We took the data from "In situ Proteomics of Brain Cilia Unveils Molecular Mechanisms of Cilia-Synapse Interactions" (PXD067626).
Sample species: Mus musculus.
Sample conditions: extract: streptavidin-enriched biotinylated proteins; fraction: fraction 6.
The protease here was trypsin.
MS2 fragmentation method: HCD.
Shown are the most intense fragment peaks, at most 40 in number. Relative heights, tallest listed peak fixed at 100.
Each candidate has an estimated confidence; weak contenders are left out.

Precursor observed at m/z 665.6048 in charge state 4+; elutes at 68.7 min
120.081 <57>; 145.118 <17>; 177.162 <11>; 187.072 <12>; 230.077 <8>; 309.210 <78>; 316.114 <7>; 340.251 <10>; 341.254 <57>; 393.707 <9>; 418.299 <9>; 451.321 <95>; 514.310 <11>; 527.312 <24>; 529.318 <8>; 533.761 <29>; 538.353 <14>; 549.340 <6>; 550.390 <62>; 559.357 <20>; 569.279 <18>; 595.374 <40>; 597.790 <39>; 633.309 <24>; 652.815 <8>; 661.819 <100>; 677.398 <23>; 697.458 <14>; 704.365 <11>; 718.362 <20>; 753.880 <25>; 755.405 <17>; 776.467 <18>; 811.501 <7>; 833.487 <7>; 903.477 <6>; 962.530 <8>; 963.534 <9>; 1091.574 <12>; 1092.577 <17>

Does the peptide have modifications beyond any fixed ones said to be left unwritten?
Yes; a TMTpro tag on the N-terminus and a TMTpro tag on K20.

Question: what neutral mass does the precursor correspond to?
Taking the proton mass 1.00728 off the m/z and then multiplying by 4 gives 2658.390 Da.

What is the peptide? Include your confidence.
- (+304.21)-SHSSTFDAGAGIALNDNFVK(+304.21) | 99%

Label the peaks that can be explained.
661.819 (b11^2+), 451.321 (y1), 550.390 (y2), 120.081 (F immonium), 597.790 (b9^2+), 533.761 (b7^2+), 753.880 (b13^2+), 633.309 (b10^2+), 718.362 (b12^2+), 569.279 (b8^2+), 697.458 (y3), 187.072 (int. DA), 393.707 (b5-H2O^2+), 230.077 (int. ND), 652.815 (b11-H2O^2+), 811.501 (y4)

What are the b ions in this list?
b7, b8, b9, b10, b11, b12 and b13.

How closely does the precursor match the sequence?
Taking 665.6047 as the calculated m/z, the error equals +0.1 ppm.

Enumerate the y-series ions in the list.
y1, y2, y3 and y4.

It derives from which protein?
Glyceraldehyde-3-phosphate dehydrogenase (Gapdh, P16858), residues 288 to 307 (not unique: other genes encoding it, 3).